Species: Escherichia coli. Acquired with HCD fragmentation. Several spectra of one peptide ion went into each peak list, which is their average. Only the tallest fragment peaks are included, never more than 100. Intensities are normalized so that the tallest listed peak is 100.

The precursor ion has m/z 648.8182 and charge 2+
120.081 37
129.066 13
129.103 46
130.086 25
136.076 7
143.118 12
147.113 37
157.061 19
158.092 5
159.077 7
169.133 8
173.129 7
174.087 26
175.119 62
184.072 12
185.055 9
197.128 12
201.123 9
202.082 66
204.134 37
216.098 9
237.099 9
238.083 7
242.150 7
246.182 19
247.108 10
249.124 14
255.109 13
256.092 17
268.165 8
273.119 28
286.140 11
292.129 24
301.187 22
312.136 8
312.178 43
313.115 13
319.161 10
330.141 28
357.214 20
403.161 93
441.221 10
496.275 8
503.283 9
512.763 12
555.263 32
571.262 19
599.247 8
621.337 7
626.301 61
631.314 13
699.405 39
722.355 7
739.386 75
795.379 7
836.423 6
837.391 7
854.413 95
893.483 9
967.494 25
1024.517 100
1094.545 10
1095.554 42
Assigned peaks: 175.119 y1 +R, 312.178 y2 +H, 441.221 y3 +E, 555.263 y4 +N, 626.301 y5 +A, 739.386 y6 +L, 854.413 y7 +D, 967.494 y8 +L, 1024.517 y9 +G, 512.763 y9^2, 1095.554 y10 +A, 202.082 b2 +NS, 273.119 b3 +A, 330.141 b4 +G, 158.092 y1-NH3, 722.355 y6-NH3, 837.391 y7-NH3, 184.072 b2-H2O, 185.055 b2-NH3, 255.109 b3-H2O, 256.092 b3-NH3, 313.115 b4-NH3, 174.087 a2, 129.066 int. AG, 159.077 int. SA, 216.098 int. SAG, 242.150 int. AGL, 286.140 int. GLD
Putative peptide: NSAGLDLANEHR, probability 0.99
Elemental formula: C52H85N19O20
Calculated mass: 1295.6218 Da
Protein: Bifunctional protein PutA (putA, P09546)
Protein positions: 618-629
Order not fixed by the main ion series: N1-S2